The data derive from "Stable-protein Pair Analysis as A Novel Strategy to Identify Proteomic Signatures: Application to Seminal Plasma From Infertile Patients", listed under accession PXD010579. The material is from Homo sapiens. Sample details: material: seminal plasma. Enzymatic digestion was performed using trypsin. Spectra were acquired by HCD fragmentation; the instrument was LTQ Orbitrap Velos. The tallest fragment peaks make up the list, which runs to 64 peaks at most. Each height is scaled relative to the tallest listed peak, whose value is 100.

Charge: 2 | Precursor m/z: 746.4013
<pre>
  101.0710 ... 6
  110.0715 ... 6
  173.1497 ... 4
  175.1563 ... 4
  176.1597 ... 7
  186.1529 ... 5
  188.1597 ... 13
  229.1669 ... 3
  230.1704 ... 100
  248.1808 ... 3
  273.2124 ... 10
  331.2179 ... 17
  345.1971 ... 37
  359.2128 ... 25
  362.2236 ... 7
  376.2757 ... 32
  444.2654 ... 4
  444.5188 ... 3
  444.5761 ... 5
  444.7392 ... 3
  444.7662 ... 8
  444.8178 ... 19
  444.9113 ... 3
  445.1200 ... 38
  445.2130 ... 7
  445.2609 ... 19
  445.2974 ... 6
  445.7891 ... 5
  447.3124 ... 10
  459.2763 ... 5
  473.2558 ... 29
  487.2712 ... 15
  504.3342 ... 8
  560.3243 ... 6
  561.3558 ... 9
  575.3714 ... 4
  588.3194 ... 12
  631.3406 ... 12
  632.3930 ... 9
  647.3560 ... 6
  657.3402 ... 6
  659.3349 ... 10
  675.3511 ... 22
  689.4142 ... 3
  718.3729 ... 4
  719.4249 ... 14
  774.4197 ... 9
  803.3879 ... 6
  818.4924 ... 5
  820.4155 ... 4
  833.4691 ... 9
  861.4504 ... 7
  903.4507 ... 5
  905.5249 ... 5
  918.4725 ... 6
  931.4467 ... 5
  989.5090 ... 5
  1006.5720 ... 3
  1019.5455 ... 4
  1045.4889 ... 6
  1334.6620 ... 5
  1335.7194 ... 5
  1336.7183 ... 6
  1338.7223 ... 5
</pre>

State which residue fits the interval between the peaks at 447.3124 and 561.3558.
Observed 114.0434, residue mass 114.0429, matched to asparagine (N).

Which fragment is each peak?
376.2757 is y1+, 447.3124 is y2+, 561.3558 is y3+, 689.4142 is y4+, 833.4691 is y6+, 1019.5455 is y7+, 345.1971 is b1+, 473.2558 is b2+, 659.3349 is b3+, 803.3879 is b5+, 931.4467 is b6+, 1045.4889 is b7+, 445.2609 is a2+, 631.3406 is a3+, 903.4507 is a6+, 101.0710 is Imm-Q, 230.1704 is tag ion

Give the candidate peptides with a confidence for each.
(tmt)-DQWSGQNAK(tmt) (firm)

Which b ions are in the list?
b1, b2, b3, b5, b6 and b7.

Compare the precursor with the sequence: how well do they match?
Referenced to the computed m/z of 746.4014, the error is -0.2 ppm.